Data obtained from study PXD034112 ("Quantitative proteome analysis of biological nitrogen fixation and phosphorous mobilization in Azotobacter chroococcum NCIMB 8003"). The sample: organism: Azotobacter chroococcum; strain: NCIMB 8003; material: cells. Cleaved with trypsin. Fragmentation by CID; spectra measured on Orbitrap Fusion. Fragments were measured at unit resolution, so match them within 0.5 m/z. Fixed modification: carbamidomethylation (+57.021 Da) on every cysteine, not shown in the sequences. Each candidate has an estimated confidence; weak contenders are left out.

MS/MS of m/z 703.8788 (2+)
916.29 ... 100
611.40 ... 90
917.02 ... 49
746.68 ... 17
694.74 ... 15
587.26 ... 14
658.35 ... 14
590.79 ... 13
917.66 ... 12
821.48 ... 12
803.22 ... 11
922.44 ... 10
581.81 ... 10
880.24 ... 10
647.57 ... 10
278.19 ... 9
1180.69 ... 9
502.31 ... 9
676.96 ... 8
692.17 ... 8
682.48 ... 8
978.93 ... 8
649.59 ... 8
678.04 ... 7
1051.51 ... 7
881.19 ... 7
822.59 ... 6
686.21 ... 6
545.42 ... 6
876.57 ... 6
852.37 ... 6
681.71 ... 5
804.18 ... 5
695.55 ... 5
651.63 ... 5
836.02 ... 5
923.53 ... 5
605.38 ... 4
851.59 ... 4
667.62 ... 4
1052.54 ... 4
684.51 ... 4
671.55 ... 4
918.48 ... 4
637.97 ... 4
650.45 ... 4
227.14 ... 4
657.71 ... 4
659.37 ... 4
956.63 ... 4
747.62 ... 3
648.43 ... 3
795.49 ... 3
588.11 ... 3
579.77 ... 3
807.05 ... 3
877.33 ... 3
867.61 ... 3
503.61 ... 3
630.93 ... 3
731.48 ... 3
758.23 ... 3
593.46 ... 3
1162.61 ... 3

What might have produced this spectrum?
ILEETYGVFAHK (99%)

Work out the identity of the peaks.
{"b2": 227.14, "y4": 502.31, "y10-H2O 2+": 581.81, "y10 2+": 590.79, "y11 2+": 647.57, "y6": 658.35, "y6 13C": 659.37, "p-H2O 2+": 694.74, "b6-H2O": 731.48, "y7": 821.48, "y7 13C": 822.59, "y8": 922.44, "y8 13C": 923.53, "y9": 1051.51, "b9": 1052.54, "y10-H2O": 1162.61, "y10": 1180.69}